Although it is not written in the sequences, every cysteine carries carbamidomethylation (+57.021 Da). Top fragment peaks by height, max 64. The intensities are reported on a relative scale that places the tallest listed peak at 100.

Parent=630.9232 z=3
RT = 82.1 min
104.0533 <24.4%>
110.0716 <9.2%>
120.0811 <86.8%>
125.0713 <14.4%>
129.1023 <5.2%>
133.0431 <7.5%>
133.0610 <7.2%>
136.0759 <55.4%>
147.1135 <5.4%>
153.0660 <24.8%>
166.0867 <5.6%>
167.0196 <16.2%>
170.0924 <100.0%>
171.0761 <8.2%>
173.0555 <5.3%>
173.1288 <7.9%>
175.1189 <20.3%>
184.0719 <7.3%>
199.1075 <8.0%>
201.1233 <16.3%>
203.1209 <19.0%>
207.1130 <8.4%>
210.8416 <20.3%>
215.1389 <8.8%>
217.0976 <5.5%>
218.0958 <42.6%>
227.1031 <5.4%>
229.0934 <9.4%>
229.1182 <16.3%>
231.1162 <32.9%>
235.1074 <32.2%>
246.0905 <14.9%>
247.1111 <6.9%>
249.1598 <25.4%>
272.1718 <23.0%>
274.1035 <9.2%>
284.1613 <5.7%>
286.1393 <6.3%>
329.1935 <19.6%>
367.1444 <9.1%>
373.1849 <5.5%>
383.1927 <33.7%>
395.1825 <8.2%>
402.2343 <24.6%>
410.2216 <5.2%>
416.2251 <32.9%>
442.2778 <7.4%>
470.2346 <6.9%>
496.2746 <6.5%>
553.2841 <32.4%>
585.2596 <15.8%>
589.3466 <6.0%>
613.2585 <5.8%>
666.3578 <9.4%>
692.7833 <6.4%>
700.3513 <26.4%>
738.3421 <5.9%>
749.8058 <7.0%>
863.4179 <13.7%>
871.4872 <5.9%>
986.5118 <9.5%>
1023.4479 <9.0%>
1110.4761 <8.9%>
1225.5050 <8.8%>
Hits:
- NMFDGTDSCYFHSGPR	secure, 99%
Formula: C80H111N23O27S2 | Theoretical neutral mass: 1889.7461 Da | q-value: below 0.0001 | Order not shown by the fragments: N1-M2, D4-T6
Fragment matches: 175.1189 is y1 | 272.1718 is y2 | 329.1935 is y3 | 416.2251 is y4 | 553.2841 is y5 | 700.3513 is y6 | 863.4179 is y7 | 1023.4479 is y8 | 1110.4761 is y9 | 1225.5050 is y10 | 613.2585 is y10 2+ | 749.8058 is y13 2+ | 246.0905 is b2 | 218.0958 is a2 | 173.0555 is internal-DG | 274.1035 is internal-DGT | 104.0533 is immonium M | 110.0716 is immonium H | 120.0811 is immonium F | 133.0431 is immonium C(cam) | 136.0759 is immonium Y

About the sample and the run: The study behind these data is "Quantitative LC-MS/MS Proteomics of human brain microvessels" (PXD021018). Sample species: Homo sapiens. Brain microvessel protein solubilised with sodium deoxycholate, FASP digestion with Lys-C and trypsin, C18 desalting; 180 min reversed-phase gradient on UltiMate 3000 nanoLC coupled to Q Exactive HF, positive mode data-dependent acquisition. Recorded for this sample: material: brain microvessels; extract: tryptic peptides (FASP). Proteins were digested with trypsin. MS/MS on Q Exactive HF, fragmentation by HCD.